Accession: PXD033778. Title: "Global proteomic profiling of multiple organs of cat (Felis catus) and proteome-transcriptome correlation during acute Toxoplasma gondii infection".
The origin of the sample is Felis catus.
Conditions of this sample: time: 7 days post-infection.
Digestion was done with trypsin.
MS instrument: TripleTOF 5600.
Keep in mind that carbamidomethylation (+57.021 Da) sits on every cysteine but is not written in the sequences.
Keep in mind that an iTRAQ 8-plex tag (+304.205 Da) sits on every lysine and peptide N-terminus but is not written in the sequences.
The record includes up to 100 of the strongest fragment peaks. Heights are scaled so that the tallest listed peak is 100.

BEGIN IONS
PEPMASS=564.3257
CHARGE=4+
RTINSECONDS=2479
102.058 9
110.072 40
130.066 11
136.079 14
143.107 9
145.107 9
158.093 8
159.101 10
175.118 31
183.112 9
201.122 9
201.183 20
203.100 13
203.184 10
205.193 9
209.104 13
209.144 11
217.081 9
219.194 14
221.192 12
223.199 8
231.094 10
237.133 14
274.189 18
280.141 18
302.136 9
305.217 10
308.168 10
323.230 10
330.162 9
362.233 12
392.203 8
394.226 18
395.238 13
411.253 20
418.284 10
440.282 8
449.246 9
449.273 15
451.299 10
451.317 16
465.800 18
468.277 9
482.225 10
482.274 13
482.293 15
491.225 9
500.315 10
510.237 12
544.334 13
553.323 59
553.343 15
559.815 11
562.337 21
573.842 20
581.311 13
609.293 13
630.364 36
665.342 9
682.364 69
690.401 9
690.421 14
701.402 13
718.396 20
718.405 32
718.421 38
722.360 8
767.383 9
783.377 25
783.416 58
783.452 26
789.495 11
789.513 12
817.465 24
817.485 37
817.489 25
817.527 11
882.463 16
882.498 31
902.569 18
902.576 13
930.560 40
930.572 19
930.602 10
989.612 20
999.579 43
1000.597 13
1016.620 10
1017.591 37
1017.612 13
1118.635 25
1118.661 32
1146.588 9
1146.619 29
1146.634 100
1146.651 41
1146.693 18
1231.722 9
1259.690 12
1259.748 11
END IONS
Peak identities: immonium H at 110.07, y1-NH3 at 158.09, y1 at 175.12, y2 at 274.19, internal AAH at 280.14, internal TEA at 302.14, y7++ at 392.20, y3-NH3 at 394.23, y3 at 411.25, y4 at 482.27, y5 at 553.32, precursor-H2O++++ at 559.82, b8++ at 630.36, y6-NH3 at 665.34, y6 at 682.36, a3 at 690.42, b3-NH3 at 701.40, b3 at 718.42, y7 at 783.42, a4 at 789.50, b4 at 817.49, y8 at 882.46, a5 at 902.58, b5 at 930.57, a6 at 989.61, b6-H2O at 999.58, b6 at 1017.59, b7 at 1146.63, b8 at 1259.75
Candidate: RQEVISELLVTEAAHVR, probability 99%
Theoretical neutral mass: 2253.2748 Da
Intensity explained: 43%
Bond coverage: 14 of 16
Taxon: Felis catus
Precursor neutral mass: 2253.274 Da
Stretches of unproven order: R1-E3